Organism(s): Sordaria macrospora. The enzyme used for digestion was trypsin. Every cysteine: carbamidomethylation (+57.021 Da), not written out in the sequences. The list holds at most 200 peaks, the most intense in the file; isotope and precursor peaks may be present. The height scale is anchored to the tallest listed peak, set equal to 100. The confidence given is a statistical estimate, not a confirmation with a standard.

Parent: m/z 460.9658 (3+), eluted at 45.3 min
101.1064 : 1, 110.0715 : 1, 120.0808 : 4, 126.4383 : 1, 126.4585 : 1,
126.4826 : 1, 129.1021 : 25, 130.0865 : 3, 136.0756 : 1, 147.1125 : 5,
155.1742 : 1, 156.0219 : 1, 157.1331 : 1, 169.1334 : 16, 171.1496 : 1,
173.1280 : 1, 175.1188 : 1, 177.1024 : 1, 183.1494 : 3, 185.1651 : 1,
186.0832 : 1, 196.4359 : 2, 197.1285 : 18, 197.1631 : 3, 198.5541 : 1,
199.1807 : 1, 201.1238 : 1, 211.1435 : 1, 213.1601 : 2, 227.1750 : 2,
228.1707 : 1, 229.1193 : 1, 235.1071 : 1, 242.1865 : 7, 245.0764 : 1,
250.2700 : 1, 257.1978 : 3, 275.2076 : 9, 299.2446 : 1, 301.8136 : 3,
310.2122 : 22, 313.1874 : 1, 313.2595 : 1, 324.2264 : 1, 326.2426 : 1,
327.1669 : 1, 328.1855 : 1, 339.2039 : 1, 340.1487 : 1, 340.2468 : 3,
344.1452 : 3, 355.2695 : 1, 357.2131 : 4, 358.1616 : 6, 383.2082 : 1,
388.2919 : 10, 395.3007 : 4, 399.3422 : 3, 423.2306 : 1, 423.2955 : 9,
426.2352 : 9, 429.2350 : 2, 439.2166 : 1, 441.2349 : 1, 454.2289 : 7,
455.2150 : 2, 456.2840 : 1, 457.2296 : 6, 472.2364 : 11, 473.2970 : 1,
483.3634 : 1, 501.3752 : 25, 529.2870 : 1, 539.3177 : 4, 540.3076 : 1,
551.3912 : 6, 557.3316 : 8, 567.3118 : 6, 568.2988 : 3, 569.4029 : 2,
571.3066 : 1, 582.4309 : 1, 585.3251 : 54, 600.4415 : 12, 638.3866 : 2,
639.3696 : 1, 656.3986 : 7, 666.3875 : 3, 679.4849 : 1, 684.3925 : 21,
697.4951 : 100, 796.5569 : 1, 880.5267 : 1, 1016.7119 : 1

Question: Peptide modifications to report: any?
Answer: No modifications to list.

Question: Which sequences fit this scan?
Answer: KVEDLVPVILKK
Confidence: 0.99

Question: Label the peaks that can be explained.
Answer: a1+ at 101.1064 | y1-H2O+ at 129.1021 | y1-NH3+ at 130.0865 | y1+ at 147.1125 | int. VP-CO at 169.1334 | int. LV-CO at 185.1651 | int. VP at 197.1285 | int. IL-CO at 199.1807 | int. VE-CO at 201.1238 | b2-NH3+ at 211.1435 | int. LV at 213.1601 | int. IL at 227.1750 | b2+ at 228.1707 | int. VE at 229.1193 | int. LK at 242.1865 | int. ED at 245.0764 | y2-H2O+ at 257.1978 | y2+ at 275.2076 | int. LVP at 310.2122 | int. VIL at 326.2426 | int. DLV at 328.1855 | b3-H2O+ at 339.2039 | int. EDL-H2O at 340.1487 | int. VED at 344.1452 | int. ILK at 355.2695 | b3+ at 357.2131 | int. EDL at 358.1616 | y3+ at 388.2919 | int. PVIL at 423.2955 | b4-H2O+ at 454.2289 | b4-NH3+ at 455.2150 | int. VEDL at 457.2296 | b4+ at 472.2364 | y4-H2O+ at 483.3634 | y4+ at 501.3752 | int. PVILK at 551.3912 | a5+ at 557.3316 | b5-H2O+ at 567.3118 | b5-NH3+ at 568.2988 | b5+ at 585.3251 | y5+ at 600.4415 | a6+ at 656.3986 | b6-H2O+ at 666.3875 | b6+ at 684.3925 | y6+ at 697.4951 | y7+ at 796.5569

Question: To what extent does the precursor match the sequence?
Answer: The expected m/z is 460.9657, making the error +0.3 ppm.